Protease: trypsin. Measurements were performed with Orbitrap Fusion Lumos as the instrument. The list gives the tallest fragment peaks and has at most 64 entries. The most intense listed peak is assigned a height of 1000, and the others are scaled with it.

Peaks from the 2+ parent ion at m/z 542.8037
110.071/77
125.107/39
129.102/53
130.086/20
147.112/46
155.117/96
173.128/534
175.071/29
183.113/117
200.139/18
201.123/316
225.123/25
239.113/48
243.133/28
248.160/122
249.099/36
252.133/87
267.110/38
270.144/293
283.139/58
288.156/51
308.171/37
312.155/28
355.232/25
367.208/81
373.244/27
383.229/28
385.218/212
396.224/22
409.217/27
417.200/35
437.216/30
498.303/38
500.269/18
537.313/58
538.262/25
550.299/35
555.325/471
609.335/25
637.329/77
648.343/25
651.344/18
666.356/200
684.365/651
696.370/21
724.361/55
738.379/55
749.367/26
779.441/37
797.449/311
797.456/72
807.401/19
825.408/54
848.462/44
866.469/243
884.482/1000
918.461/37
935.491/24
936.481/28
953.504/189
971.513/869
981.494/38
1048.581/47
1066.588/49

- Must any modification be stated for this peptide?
  No modifications to list.

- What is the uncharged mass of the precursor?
  M = (m/z − 1.00728) × 2 = 1083.593 Da.

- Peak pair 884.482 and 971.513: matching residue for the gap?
  Here the gap is 87.031, a match for serine (S) with its residue mass of 87.032.

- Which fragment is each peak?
  147.112 y1 +K, 248.160 y2 +T, 385.218 y3 +H, 498.303 y4 +L, 555.325 y5 +G, 684.365 y6 +E, 797.449 y7 +L, 884.482 y8 +S, 971.513 y9 +S, 201.123 b2 +LS, 288.156 b3 +S, 129.102 y1-H2O, 130.086 y1-NH3, 367.208 y3-H2O, 537.313 y5-H2O, 666.356 y6-H2O, 779.441 y7-H2O, 866.469 y8-H2O, 953.504 y9-H2O, 183.113 b2-H2O, 270.144 b3-H2O, 383.229 b4-H2O, 173.128 a2, 175.071 internal SS, 225.123 internal LE-H2O, 239.113 internal HT, 243.133 internal LE, 308.171 internal GLH, 409.217 internal GLHT, 417.200 internal SSLE, 437.216 internal EGLH, 110.071 imm(H)

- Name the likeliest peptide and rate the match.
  {"LSSLEGLHTK": "99%"}

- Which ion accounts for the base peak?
  m/z: 884.482 | Ion: y8 | Description: the last 8 residues (SLEGLHTK), charge 1+

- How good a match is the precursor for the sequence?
  Compared with the calculated m/z (542.8035), the error amounts to +0.4 ppm.

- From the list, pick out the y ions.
  y1, y2, y3, y4, y5, y6, y7, y8 and y9.